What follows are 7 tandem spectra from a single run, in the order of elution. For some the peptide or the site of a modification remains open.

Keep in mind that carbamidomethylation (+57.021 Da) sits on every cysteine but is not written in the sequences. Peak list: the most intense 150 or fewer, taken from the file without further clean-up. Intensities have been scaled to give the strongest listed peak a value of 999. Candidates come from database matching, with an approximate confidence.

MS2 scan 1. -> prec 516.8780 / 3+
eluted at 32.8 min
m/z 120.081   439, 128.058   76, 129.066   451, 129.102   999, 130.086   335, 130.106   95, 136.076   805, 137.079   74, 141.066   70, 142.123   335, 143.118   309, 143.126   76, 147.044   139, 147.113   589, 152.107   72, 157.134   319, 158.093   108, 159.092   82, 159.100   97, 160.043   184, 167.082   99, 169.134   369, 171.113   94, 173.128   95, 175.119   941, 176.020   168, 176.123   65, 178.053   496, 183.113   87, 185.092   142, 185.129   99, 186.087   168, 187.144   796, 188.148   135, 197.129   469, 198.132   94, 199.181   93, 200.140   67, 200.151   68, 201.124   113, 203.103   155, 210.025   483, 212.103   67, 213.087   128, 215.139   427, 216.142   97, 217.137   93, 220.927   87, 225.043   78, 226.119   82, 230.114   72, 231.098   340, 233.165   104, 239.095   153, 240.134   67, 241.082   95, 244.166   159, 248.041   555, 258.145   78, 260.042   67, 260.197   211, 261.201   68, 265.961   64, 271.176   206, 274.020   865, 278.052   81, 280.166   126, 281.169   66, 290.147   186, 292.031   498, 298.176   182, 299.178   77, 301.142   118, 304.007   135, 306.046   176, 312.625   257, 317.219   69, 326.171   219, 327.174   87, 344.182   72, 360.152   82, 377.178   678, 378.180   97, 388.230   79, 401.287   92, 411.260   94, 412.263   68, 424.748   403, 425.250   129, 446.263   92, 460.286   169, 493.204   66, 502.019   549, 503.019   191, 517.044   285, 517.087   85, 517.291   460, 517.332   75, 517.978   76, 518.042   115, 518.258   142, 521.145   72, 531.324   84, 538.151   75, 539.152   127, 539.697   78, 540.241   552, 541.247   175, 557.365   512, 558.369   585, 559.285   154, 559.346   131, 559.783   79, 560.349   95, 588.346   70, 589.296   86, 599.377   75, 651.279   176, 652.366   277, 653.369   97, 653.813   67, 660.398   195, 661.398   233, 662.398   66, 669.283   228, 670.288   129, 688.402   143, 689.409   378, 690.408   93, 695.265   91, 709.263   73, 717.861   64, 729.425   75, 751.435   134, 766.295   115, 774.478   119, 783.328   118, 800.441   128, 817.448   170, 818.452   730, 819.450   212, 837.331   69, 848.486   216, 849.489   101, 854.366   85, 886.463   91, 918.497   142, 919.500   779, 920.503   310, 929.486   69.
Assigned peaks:
mz,ion
175.12,y1+
290.15,y2+
377.18,y3+
540.24,y4+
669.28,y5+
783.33,y6+
854.37,y7+
129.07,b2+
186.09,b3+
766.30,b8+
360.15,y3-NH3+
651.28,y5-H2O+
837.33,y7-NH3+
158.09,a3+
136.08,imm(Y)
137.08,imm(Y) 13C
176.12,y1+ 13C
378.18,y3+ 13C
541.25,y4+ 13C
670.29,y5+ 13C
Match: AGGIETIANEYSDR + an iron(III) ion in place of three protons (+52.911 Da) (site open)
Certainty: 90%
Protein: Heat shock 70 kDa protein 4 (HSPA4, P34932); Species: Homo sapiens; Observed mass: 1547.612 Da

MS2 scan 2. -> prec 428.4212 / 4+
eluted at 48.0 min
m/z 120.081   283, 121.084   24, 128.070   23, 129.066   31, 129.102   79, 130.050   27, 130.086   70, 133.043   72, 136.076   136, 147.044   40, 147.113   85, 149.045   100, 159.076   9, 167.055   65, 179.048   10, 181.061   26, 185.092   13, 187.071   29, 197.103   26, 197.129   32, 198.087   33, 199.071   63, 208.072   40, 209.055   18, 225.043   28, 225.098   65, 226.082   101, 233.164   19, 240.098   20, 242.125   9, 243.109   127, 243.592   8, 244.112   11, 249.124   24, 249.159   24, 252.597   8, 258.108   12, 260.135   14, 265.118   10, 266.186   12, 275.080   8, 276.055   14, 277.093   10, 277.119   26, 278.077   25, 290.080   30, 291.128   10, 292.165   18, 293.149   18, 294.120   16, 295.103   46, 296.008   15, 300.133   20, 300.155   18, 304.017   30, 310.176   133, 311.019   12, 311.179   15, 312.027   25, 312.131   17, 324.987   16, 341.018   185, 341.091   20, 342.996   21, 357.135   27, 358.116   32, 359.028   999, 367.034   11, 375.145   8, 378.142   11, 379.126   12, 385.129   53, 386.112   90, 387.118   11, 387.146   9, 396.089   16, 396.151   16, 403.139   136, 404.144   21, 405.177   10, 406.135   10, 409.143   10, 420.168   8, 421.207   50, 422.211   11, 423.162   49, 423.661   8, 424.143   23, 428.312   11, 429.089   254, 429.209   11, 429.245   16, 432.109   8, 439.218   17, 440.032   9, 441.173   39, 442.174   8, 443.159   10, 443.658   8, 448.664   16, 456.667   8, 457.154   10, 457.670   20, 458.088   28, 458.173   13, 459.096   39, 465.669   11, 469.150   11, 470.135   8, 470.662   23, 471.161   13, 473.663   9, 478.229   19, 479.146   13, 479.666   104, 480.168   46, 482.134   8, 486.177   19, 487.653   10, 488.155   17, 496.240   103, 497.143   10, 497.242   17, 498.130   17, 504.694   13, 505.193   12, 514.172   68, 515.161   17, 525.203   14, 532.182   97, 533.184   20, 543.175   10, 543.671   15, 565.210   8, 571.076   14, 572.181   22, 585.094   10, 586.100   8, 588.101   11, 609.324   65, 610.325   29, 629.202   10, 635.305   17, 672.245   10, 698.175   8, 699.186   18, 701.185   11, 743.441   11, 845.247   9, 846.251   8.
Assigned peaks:
mz,ion
147.11,y1+
310.18,y2+
439.22,y3+
496.24,y4+
609.32,y5+
243.11,b2+
403.14,b3+
585.09,b4+
698.18,b5+
845.25,b6+
129.10,y1-H2O+
130.09,y1-NH3+
292.17,y2-H2O+
293.15,y2-NH3+
421.21,y3-H2O+
478.23,y4-H2O+
225.10,b2-H2O+
226.08,b2-NH3+
385.13,b3-H2O+
386.11,b3-NH3+
375.15,a3+
300.16,internal LGE
405.18,internal FEQ
120.08,imm(F)
133.04,imm(C(cam))
136.08,imm(Y)
121.08,imm(F) 13C
244.11,b2+ 13C
311.18,y2+ 13C
387.12,b3-NH3+ 13C
404.14,b3+ 13C
422.21,y3-H2O+ 13C
497.24,y4+ 13C
610.33,y5+ 13C
846.25,b6+ 13C
Match: QNCELFEQLGEYK + an iron(III) ion in place of three protons (+52.911 Da) (site open)
Certainty: 90%
Protein: Albumin (ALB, P02768); Species: Homo sapiens; Observed mass: 1709.656 Da

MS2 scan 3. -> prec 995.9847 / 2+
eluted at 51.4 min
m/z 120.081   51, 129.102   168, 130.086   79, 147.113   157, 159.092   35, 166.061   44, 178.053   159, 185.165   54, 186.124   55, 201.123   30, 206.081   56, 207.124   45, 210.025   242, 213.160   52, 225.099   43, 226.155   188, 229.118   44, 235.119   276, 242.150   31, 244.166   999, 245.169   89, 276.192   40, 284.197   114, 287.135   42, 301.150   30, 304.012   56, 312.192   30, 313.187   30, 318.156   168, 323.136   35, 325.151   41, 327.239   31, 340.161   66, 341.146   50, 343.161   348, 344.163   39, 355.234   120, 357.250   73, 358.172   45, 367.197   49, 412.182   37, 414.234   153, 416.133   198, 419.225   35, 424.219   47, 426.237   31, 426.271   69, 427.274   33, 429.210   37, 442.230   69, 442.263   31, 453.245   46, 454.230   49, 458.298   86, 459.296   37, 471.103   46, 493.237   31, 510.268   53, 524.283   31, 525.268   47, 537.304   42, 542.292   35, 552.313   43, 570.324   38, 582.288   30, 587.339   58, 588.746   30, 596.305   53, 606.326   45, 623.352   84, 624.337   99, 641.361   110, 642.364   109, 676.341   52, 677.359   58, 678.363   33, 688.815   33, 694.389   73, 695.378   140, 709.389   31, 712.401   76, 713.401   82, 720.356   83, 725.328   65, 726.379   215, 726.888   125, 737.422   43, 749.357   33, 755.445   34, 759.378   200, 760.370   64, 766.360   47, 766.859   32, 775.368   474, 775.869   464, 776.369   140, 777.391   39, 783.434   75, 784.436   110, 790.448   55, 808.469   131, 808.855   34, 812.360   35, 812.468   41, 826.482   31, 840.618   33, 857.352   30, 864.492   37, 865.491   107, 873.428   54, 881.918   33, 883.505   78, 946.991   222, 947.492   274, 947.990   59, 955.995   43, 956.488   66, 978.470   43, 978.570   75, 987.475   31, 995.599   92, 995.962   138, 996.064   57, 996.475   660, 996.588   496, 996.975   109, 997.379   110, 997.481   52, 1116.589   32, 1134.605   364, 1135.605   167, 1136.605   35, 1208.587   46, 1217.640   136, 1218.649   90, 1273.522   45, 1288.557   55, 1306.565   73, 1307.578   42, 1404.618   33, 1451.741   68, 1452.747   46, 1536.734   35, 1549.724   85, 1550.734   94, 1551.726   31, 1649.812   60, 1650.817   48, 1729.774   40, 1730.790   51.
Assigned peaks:
mz,ion
147.11,y1+
244.17,y2+
357.25,y3+
458.30,y4+
587.34,y5+
1134.61,y10+
1549.72,y13+
775.37,y13++
881.92,y15++
229.12,b2+
343.16,b3+
442.23,b4+
676.34,b6+
857.35,b7+
1404.62,b12+
129.10,y1-H2O+
130.09,y1-NH3+
226.16,y2-H2O+
1116.59,y10-H2O+
1217.64,y11-H3PO4+
1451.74,y13-H3PO4+
726.38,y13-H3PO4++
766.36,y13-H2O++
325.15,b3-H2O+
424.22,b4-H2O+
759.38,b7-H3PO4+
1273.52,b11-H2O+
1536.73,b14-H3PO4+
808.86,b14-H2O++
1649.81,b15-H3PO4+
1729.77,b15-H2O+
201.12,a2+
414.23,a4+
946.99,prec-H3PO4++
987.48,prec-NH3++
207.12,internal PH-CO
235.12,internal PH
312.19,internal TLP
416.13,internal PHT[+79.9663]
245.17,y2+ 13C
344.16,b3+ 13C
459.30,y4+ 13C
726.89,y13-H3PO4++ 13C
766.86,y13-H2O++ 13C
775.87,y13++ 13C
776.37,y13++ 13C2
947.49,prec-H3PO4++ 13C
947.99,prec-H3PO4++ 13C2
1135.61,y10+ 13C
1136.61,y10+ 13C2
1218.65,y11-H3PO4+ 13C
1452.75,y13-H3PO4+ 13C
1550.73,y13+ 13C
1551.73,y13+ 13C2
1650.82,b15-H3PO4+ 13C
1730.79,b15-H2O+ 13C
Match: LDNVPHT[+79.9663]PSSYIETLPK
Certainty: 98%
Mods: phosphorylation on T7; Intensity explained: 51%; Protein: Nucleosome assembly protein 1-like 4 (NAP1L4, Q99733); Species: Homo sapiens; Observed mass: 1989.955 Da; Stretches of unproven order: L1-D2, P5-H6, P8-I12

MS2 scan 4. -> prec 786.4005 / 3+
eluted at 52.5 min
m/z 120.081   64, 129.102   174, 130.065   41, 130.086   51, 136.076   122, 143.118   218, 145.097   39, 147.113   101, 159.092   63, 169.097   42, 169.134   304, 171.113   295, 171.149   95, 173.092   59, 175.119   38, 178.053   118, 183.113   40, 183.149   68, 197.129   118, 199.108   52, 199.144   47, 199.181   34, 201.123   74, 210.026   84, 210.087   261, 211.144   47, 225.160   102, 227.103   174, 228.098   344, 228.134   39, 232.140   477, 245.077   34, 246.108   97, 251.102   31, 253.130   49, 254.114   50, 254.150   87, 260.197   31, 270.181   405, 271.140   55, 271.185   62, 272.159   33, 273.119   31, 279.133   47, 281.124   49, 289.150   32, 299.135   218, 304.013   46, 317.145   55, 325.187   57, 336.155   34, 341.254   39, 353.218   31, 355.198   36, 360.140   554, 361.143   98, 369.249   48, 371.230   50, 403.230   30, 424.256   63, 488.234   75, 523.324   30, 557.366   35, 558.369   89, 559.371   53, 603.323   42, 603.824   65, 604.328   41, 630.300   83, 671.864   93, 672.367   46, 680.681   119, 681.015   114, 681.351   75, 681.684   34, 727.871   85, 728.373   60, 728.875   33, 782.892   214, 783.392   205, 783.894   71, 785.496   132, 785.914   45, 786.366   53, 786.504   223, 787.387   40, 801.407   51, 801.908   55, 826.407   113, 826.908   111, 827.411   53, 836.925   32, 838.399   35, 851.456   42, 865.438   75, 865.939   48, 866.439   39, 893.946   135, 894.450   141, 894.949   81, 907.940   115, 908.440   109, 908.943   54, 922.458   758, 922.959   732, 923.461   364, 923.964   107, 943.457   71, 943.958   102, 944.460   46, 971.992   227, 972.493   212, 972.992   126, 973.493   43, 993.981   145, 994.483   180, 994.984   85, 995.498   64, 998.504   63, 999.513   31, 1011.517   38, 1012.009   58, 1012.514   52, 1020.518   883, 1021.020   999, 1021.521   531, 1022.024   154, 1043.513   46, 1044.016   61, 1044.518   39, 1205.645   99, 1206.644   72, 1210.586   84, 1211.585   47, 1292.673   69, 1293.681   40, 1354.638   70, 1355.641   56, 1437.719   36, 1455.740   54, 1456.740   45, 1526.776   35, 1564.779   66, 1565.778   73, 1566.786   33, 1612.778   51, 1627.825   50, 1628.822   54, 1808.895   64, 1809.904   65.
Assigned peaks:
mz,ion
360.14,y3+
488.23,y4+
998.50,y8+
1210.59,y10+
1354.64,y12+
1564.78,y14+
782.89,y14++
826.41,y15++
907.94,y16++
943.46,y17++
993.98,y18++
1043.51,y19++
171.11,b2+
272.16,b3+
371.23,b4+
245.08,y2-H2O+
254.15,b3-H2O+
353.22,b4-H2O+
143.12,a2+
336.16,internal TAY
355.20,internal KPE
136.08,imm(Y)
159.09,imm(W)
361.14,y3+ 13C
783.39,y14++ 13C
783.89,y14++ 13C2
826.91,y15++ 13C
827.41,y15++ 13C2
908.44,y16++ 13C
908.94,y16++ 13C2
943.96,y17++ 13C
944.46,y17++ 13C2
994.48,y18++ 13C
994.98,y18++ 13C2
999.51,y8+ 13C
1044.02,y19++ 13C
1044.52,y19++ 13C2
1211.59,y10+ 13C
1355.64,y12+ 13C
1565.78,y14+ 13C
1566.79,y14+ 13C2
Match: GITVTAYSPLGSPDRPWAKPED
Certainty: 99%
Mods: none; Intensity explained: 24%; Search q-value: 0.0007; Observed mass: 2356.180 Da; Termini: one end was not made by the enzyme; Stretches of unproven order: G1-I2, P9-L10, G11-S12, P13-D14, R15-A18, P20-D22

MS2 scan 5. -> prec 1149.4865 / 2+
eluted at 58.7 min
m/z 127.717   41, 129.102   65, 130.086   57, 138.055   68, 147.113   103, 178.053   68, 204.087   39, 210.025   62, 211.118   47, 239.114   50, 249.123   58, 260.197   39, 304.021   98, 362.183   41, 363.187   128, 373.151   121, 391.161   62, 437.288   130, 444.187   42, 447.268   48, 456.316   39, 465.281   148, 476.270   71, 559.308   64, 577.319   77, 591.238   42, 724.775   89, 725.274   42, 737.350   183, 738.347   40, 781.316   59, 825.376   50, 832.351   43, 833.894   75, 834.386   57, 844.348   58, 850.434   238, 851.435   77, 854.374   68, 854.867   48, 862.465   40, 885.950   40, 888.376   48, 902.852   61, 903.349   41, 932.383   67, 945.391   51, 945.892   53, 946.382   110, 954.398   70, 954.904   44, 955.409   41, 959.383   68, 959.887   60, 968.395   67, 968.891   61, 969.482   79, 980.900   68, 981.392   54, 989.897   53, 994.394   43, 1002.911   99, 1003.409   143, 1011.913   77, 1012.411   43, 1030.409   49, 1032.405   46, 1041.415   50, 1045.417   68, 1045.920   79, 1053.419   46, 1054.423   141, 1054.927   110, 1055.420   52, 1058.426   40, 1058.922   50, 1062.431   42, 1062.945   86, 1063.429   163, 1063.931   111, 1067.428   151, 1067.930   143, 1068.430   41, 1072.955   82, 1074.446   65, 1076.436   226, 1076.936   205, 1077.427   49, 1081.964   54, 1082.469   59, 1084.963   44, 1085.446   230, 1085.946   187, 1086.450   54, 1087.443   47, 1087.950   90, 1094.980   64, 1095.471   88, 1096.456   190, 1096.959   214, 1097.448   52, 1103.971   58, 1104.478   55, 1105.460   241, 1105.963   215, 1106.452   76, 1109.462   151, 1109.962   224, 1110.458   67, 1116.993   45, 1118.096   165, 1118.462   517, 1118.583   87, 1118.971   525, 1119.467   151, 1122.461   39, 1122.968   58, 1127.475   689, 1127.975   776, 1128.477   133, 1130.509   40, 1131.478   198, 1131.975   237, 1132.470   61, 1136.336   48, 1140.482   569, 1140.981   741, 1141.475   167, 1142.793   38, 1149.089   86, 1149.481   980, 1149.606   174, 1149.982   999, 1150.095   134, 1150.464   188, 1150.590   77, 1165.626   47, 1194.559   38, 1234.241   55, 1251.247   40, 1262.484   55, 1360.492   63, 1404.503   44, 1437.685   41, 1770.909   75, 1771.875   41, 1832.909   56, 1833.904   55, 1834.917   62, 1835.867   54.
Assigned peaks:
mz,ion
147.11,y1+
363.19,y3+
476.27,y4+
577.32,y5+
737.35,y6+
850.43,y7+
1003.41,y8+
1074.45,y9+
854.37,y14++
1084.96,y18++
391.16,b3+
591.24,b5+
724.78,b12++
781.32,b13++
968.40,b16++
1011.91,b17++
1076.44,b18++
129.10,y1-H2O+
130.09,y1-NH3+
559.31,y5-H2O+
373.15,b3-H2O+
444.19,b4-H2O+
902.85,b15-H2O++
1002.91,b17-H2O++
1067.43,b18-H2O++
249.12,a2+
1140.48,prec-H2O++
1149.48,prec++
725.27,b12++ 13C
738.35,y6+ 13C
851.44,y7+ 13C
903.35,b15-H2O++ 13C
968.89,b16++ 13C
1012.41,b17++ 13C
1067.93,b18-H2O++ 13C
1068.43,b18-H2O++ 13C2
1076.94,b18++ 13C
1140.98,prec-H2O++ 13C
1141.48,prec-H2O++ 13C2
1149.98,prec++ 13C
Match: EFNAETFTFHADICTLSEK plus a calcium ion in place of two protons (+37.947 Da), site not determined
Certainty: 90%
Protein: Albumin (ALB, P02768); Species: Homo sapiens; Observed mass: 2296.958 Da

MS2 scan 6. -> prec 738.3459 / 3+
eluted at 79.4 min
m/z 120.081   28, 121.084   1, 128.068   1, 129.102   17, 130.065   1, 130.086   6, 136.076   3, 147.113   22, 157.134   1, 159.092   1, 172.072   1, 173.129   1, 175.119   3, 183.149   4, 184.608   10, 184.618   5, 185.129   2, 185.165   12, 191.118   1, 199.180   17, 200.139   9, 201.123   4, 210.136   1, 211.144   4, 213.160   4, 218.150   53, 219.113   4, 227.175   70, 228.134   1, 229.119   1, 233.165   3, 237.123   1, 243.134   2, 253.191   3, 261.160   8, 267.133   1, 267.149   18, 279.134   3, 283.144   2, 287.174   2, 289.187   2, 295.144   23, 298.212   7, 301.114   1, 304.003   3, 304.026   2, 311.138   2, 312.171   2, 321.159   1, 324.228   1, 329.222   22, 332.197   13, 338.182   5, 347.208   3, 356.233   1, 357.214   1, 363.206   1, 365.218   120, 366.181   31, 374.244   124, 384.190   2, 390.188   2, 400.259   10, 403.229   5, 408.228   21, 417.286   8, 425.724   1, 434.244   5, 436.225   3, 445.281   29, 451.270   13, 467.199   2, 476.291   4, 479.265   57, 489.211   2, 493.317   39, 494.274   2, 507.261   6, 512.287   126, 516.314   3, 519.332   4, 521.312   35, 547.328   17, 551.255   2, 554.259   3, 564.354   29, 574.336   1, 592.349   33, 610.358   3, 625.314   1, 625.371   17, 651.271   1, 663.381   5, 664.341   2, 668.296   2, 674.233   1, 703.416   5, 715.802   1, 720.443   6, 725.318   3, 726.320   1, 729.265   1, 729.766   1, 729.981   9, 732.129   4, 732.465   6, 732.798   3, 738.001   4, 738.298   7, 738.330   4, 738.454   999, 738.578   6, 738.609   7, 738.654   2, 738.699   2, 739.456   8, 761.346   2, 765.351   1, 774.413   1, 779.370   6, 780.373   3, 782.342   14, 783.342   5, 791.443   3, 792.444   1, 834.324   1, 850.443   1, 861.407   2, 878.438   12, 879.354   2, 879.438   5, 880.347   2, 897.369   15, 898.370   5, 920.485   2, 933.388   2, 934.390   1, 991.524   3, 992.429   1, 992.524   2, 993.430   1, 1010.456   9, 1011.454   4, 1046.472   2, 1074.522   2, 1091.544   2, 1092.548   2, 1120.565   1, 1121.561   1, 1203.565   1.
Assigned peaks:
mz,ion
175.12,y1+
338.18,y2+
554.26,y4+
668.30,y5+
725.32,y6+
782.34,y7+
897.37,y8+
1010.46,y9+
213.16,b2+
321.16,y2-NH3+
651.27,y5-NH3+
879.35,y8-H2O+
880.35,y8-NH3+
993.43,y9-NH3+
185.17,a2+
136.08,imm(Y)
726.32,y6+ 13C
783.34,y7+ 13C
898.37,y8+ 13C
1011.45,y9+ 13C
Match: LVPLLDTGDIIIDGGNSEYR plus an iron(III) ion in place of three protons (+52.911 Da), site not determined
Certainty: 40%
Observed mass: 2212.016 Da

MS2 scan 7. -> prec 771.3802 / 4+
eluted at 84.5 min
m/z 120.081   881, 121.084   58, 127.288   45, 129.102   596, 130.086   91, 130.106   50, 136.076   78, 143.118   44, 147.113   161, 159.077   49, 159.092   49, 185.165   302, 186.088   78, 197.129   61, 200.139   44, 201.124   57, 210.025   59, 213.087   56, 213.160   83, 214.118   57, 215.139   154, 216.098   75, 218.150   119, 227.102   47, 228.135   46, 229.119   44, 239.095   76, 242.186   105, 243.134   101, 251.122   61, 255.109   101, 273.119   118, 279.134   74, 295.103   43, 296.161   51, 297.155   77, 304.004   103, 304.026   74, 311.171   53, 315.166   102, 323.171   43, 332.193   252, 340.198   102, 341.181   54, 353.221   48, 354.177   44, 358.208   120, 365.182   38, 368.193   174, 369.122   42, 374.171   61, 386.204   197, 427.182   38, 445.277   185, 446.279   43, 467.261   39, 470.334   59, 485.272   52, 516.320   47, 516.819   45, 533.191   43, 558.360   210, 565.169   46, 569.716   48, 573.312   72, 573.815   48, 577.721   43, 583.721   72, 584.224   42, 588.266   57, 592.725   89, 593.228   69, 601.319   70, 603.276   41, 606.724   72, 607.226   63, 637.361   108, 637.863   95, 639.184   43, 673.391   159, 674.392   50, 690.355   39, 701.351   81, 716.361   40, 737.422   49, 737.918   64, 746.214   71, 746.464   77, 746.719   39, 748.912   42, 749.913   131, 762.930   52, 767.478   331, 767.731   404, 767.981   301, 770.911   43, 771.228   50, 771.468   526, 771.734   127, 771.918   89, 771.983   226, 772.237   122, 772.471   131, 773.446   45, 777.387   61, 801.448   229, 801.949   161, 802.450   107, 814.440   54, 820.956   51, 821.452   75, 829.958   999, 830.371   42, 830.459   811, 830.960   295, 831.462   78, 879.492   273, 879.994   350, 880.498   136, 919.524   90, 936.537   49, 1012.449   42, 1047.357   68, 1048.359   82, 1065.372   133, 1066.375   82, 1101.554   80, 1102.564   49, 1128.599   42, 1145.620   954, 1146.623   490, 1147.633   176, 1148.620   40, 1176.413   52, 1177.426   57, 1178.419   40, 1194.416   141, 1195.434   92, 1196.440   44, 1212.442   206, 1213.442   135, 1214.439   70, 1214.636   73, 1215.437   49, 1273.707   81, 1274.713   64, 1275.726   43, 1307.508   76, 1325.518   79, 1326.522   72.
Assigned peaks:
mz,ion
147.11,y1+
218.15,y2+
332.19,y3+
445.28,y4+
558.36,y5+
673.39,y6+
919.52,y8+
1145.62,y10+
573.31,y10++
1273.71,y11+
637.36,y11++
737.42,y13++
801.45,y15++
829.96,y16++
879.49,y17++
243.13,b2+
1065.37,b10+
1212.44,b11+
1325.52,b12+
129.10,y1-H2O+
130.09,y1-NH3+
200.14,y2-H2O+
201.12,y2-NH3+
315.17,y3-NH3+
1128.60,y10-NH3+
820.96,y16-H2O++
821.45,y16-NH3++
296.16,b3-H2O+
1047.36,b10-H2O+
1194.42,b11-H2O+
1307.51,b12-H2O+
215.14,a2+
159.08,internal AS
185.17,internal LV-CO
186.09,internal NA
213.09,internal PD
213.16,internal LV
214.12,internal VGG
216.10,internal SQ
227.10,internal PE
228.14,internal IN
229.12,internal DI
242.19,internal LK
273.12,internal GGAS
374.17,internal PEF
588.27,internal PEFVD
701.35,internal PEFVDI
120.08,imm(F)
121.08,imm(F) 13C
130.11,y1-H2O+ 13C
446.28,y4+ 13C
573.82,y10++ 13C
637.86,y11++ 13C
674.39,y6+ 13C
737.92,y13++ 13C
801.95,y15++ 13C
802.45,y15++ 13C2
830.46,y16++ 13C
830.96,y16++ 13C2
831.46,y16++ 13C3
879.99,y17++ 13C
880.50,y17++ 13C2
1048.36,b10-H2O+ 13C
1066.38,b10+ 13C
1146.62,y10+ 13C
1147.63,y10+ 13C2
1213.44,b11+ 13C
1214.44,b11+ 13C2
1215.44,b11+ 13C3
1274.71,y11+ 13C
1275.73,y11+ 13C2
1326.52,b12+ 13C
Match: ELASQPDVDGFLVGGASLKPEFVDIINAK, carrying an iron(III) ion in place of three protons (+52.911 Da) at an undetermined site
Certainty: 90%
Protein: Triosephosphate isomerase (TPI1, P60174); Species: Homo sapiens; Observed mass: 3081.492 Da

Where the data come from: This sample is of Homo sapiens origin. Single-cell label-free proteomics compared human oocytes at the germinal vesicle (immature) stage with metaphase II oocytes matured in vitro or in vivo, to describe protein changes during maturation and heterogeneity of in vitro matured oocytes. Several oocytes were often taken from the same donor. Experimental condition: material: oocyte (single cell); time: metaphase II; treatment: in vivo maturation. The protease used was trypsin. Fragmentation by HCD; spectra measured on Q Exactive HF.